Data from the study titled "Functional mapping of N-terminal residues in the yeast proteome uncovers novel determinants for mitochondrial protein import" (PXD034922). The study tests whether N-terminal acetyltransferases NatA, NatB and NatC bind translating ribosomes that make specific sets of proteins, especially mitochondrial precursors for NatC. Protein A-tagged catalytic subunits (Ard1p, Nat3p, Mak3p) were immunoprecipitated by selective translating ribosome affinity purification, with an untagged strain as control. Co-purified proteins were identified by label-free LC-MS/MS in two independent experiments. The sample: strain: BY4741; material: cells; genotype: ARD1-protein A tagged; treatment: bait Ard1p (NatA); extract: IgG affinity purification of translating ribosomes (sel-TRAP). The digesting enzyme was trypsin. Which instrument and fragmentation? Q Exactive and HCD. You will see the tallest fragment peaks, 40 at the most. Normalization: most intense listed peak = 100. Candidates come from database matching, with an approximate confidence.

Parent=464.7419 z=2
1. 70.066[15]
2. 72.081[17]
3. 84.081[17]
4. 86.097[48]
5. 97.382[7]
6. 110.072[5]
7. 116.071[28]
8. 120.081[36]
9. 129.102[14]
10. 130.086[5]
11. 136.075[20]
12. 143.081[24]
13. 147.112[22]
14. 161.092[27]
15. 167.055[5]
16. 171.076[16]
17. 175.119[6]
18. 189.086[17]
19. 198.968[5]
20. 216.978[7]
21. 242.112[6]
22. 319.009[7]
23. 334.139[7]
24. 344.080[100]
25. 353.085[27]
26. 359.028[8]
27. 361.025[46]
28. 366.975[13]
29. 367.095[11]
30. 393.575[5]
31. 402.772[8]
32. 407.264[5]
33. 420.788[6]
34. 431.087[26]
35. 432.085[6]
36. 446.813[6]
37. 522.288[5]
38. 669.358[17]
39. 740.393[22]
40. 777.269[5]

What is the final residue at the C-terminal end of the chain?
K = lysine.

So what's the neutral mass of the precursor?
(m/z − 1.00728) × 2 = 927.469 Da.

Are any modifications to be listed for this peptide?
No.

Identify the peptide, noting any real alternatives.
STAFDFLK
Match probability: 0.99
Other contenders: none found

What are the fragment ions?
84.081: imm(K-NH3)
86.097: imm(L/I)
120.081: imm(F)
129.102: y1-H2O
130.086: y1-NH3
147.112: y1
161.092: a2
171.076: b2-H2O
189.086: b2
242.112: b3-H2O
334.139: int AFD
407.264: y3
522.288: y4
669.358: y5
740.393: y6

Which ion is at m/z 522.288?
That peak, m/z 522.288, is y4: the last 4 residues (DFLK), charge 1+.

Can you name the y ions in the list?
y1, y3, y4, y5 and y6.

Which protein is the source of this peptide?
Inhibitory regulator protein IRA2 (IRA2, P19158), residues 2858 to 2865.

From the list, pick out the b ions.
b2.